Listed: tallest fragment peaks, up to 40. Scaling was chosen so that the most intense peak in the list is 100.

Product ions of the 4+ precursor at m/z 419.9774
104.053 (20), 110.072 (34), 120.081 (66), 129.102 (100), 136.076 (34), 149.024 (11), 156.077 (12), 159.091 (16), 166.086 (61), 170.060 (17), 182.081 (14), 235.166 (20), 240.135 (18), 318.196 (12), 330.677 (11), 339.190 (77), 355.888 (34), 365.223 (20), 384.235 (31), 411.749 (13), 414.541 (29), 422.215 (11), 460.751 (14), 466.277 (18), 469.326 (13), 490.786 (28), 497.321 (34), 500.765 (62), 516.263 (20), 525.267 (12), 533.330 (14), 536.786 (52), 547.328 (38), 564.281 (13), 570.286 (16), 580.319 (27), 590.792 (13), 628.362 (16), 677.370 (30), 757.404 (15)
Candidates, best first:
- IRNLMEKDPNKRY (confidence 0.99)
Elemental formula: C72H121N23O21S
Precursor mass error: -1.4 ppm
Bonds covered: 8 of 12
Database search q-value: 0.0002
Protein: Calcium/calmodulin-dependent protein kinase type 1D (CAMK1D, Q8IU85)
Residues: 256-268
Taxon: Homo sapiens
Measured neutral mass: 1675.880 Da
Order taken from the database: I1-N3, K7-D8, K11-R12
Interpreted peaks:
m/z 182.081: y1
m/z 466.277: y3
m/z 580.319: y4
m/z 677.370: y5
m/z 339.190: y5 2+
m/z 460.751: y7 2+
m/z 525.267: y8 2+
m/z 590.792: y9 2+
m/z 384.235: b3
m/z 497.321: b4
m/z 628.362: b5
m/z 757.404: b6
m/z 500.765: b8 2+
m/z 330.677: y5-NH3 2+
m/z 516.263: y8-H2O 2+
m/z 469.326: a4
m/z 104.053: imm. M
m/z 136.076: imm. Y

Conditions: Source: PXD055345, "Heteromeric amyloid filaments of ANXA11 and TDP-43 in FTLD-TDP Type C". Sample origin: Homo sapiens. Sample details: material: prefrontal cortex, sarkosyl-insoluble filament extract; clinical group: FTLD-TDP type C; extract: sarkosyl-insoluble, chymotrypsin digest; fraction: 4. The digest was prepared with chymotrypsin. Spectra from Q Exactive Plus, fragmentation method HCD.